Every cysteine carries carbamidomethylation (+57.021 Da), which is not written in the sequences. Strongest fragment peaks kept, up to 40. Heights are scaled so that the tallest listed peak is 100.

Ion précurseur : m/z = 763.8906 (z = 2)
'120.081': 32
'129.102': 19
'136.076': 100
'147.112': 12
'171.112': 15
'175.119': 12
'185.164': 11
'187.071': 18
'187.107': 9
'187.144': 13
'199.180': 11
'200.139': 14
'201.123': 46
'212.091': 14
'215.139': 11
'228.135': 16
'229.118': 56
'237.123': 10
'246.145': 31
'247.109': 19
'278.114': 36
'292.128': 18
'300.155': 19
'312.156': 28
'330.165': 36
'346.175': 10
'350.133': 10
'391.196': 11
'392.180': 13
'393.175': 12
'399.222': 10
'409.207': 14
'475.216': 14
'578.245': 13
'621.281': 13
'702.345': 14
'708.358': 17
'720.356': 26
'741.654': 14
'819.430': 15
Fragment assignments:
| m/z | ion |
|---|---|
| 136.076 | Imm-Y |
| 171.112 | int. LG |
| 187.071 | int. GE |
| 187.144 | int. LT-CO |
| 201.123 | a_2 |
| 215.139 | int. LT |
| 228.135 | y_2-H2O |
| 229.118 | b_2 |
| 246.145 | y_2 |
| 278.114 | int. YN |
| 292.128 | int. YQ |
| 300.155 | int. LGE |
| 312.156 | b_3-H2O |
| 330.165 | b_3 |
| 350.133 | int. GEY |
| 391.196 | y_3-H2O |
| 392.180 | y_3-NH3 |
| 393.175 | int. TYQ |
| 399.222 | int. VLGE |
| 409.207 | y_3 |
| 475.216 | b_4-H2O |
| 578.245 | y_5-NH3 |
| 621.281 | b_5 |
| 702.345 | b_6-H2O |
| 708.358 | y_6 |
| 720.356 | b_6 |
| 819.430 | b_7 |
Assignment: DLTYQVVLGEYNL
ID confidence: very high
Alternative assignments: none found
Modifications: none
Theoretical neutral mass: 1525.7664 Da
Precursor error: +0.1 ppm
Share of listed intensity explained: 77%
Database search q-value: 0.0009
Observed mass: 1525.767 Da
Specificity: one end was not made by the enzyme
Residues the ladder does not order: D1-L2, Y4-Q5, L8-E10, N12-L13

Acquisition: Proteins were cut into peptides with trypsin.